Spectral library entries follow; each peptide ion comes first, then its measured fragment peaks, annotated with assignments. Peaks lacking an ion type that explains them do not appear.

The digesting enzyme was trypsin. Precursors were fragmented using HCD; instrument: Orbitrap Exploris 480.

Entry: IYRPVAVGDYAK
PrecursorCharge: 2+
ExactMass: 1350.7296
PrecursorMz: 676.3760
m/z  INTENSITY  assignment
971.538  1.00  b(9)+
129.103  0.56  y(1)-H2O+
136.077  0.46  immonium Y
147.114  0.42  y(1)+
1205.635  0.31  b(11)+
218.151  0.30  y(2)+
1134.606  0.27  b(10)+
381.215  0.20  y(3)+
130.087  0.19  y(1)-NH3+
919.494  0.16  y(9)+
486.273  0.14  b(9)++
433.259  0.14  b(3)+
799.486  0.11  b(7)+
700.422  0.11  b(6)+
553.264  0.08  y(5)+
249.161  0.07  a(2)+
200.141  0.06  y(2)-H2O+
157.099  0.05  int(VG)
201.125  0.05  y(2)-NH3+
129.115  0.04  immonium R
567.808  0.04  b(10)++
END
Probability: 0.99

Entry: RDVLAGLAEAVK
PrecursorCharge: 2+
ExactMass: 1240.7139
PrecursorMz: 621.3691
m/z  INTENSITY  assignment
996.555  1.00  b(10)+
147.114  0.93  y(1)+
925.516  0.80  b(9)+
129.103  0.64  y(1)-H2O+
725.436  0.55  b(7)+
796.474  0.51  b(8)+
1095.624  0.48  b(11)+
242.151  0.46  int(LAG)
398.740  0.43  b(8)++
130.087  0.38  y(1)-NH3+
171.114  0.36  int(GL)
246.183  0.36  y(2)+
1067.630  0.35  a(11)+
612.354  0.31  b(6)+
317.219  0.28  y(3)+
463.264  0.26  b(9)++
201.088  0.26  int(AE)
363.221  0.24  b(7)++
968.559  0.23  a(10)+
102.056  0.21  immonium E
143.118  0.17  int(GL-CO)
897.520  0.14  a(9)+
446.264  0.14  y(4)+
498.777  0.12  b(10)++
555.325  0.11  b(5)+
484.289  0.08  b(4)+
697.438  0.08  a(7)+
517.301  0.08  y(5)+
768.482  0.07  a(8)+
758.448  0.06  y(8)+
371.195  0.06  int(GLAE)
END
Probability: 0.99

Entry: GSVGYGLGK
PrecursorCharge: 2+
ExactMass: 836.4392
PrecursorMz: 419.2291
m/z  INTENSITY  assignment
594.328  1.00  y(6)+
693.397  0.22  y(7)+
204.135  0.21  y(2)+
537.306  0.19  y(5)+
374.242  0.18  y(4)+
226.120  0.13  b(3)-H2O+
145.062  0.12  b(2)+
117.067  0.11  a(2)+
278.115  0.10  int(GYG)
129.103  0.08  y(1)-H2O+
317.221  0.05  y(3)+
157.098  0.05  int(VG)
347.202  0.05  y(7)++
136.077  0.05  immonium Y
147.113  0.05  y(1)+
410.224  0.04  p-H2O++
391.199  0.04  int(GYGL)
186.125  0.04  y(2)-H2O+
187.108  0.03  y(2)-NH3+
127.051  0.03  b(2)-H2O+
221.093  0.03  int(GY)
171.114  0.03  int(GL)
130.087  0.02  y(1)-NH3+
143.119  0.02  int(GL-CO)
216.136  0.02  a(3)+
244.131  0.01  b(3)+
301.152  0.01  b(4)+
193.099  0.01  int(GY-CO)
283.144  0.01  b(4)-H2O+
269.157  0.01  y(5)++
END
Probability: 0.99